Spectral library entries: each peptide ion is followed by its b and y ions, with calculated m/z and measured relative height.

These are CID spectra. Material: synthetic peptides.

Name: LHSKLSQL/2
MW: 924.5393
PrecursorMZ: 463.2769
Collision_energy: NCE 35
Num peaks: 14
233.642 19 b4^2+
251.150 68 b2
260.160 2 y2
333.700 1 b6^2+
338.182 5 b3
347.193 3 y3
397.730 28 b7^2+
406.735 78 y7^2+
579.361 4 b5
588.372 5 y5
666.393 2 b6
675.404 100 y6
794.452 2 b7
812.462 2 y7

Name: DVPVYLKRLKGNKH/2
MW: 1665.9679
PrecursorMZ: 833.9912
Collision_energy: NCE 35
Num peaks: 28
411.224 2 b4
455.236 8 y4
542.829 2 b9^2+
574.287 2 b5
583.331 3 y5
606.877 5 b10^2+
628.883 4 y10^2+
635.388 2 b11^2+
678.417 7 y11^2+
687.371 5 b6
692.409 5 b12^2+
696.415 4 y6
726.944 53 y12^2+
756.456 100 b13^2+
776.478 62 y13^2+
815.466 33 b7
852.516 8 y7
971.567 3 b8
980.611 6 y8
1084.651 5 b9
1093.695 5 y9
1212.746 27 b10
1256.759 4 y10
1269.768 2 b11
1355.827 1 y11
1383.811 3 b12
1452.880 1 y12
1511.906 10 b13

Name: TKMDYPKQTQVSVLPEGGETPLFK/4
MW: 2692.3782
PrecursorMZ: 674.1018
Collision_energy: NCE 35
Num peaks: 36
424.729 4 y8^2+
469.903 2 b12^3+
496.747 13 b8^2+
502.926 3 b13^3+
504.318 6 y4
537.777 45 y10^2+
540.620 8 b14^3+
572.971 4 b15^3+
594.319 4 y11^2+
605.366 6 y5
611.300 1 b10^2+
615.985 4 b16^3+
634.992 10 b17^3+
639.281 5 b5
653.358 1 y18^3+
654.000 4 b18^3+
660.834 2 b11^2+
697.014 3 b19^3+
704.350 3 b12^2+
730.696 9 b20^3+
734.408 4 y6
736.333 1 b6
740.063 1 y20^3+
753.885 36 b13^2+
791.430 7 y7
800.933 4 y15^2+
810.427 100 b14^2+
848.451 12 y8
849.765 6 b23^3+
858.953 3 b15^2+
923.474 14 b16^2+
951.985 4 b17^2+
977.494 2 y9
980.496 2 b18^2+
1045.017 1 b19^2+
1074.547 14 y10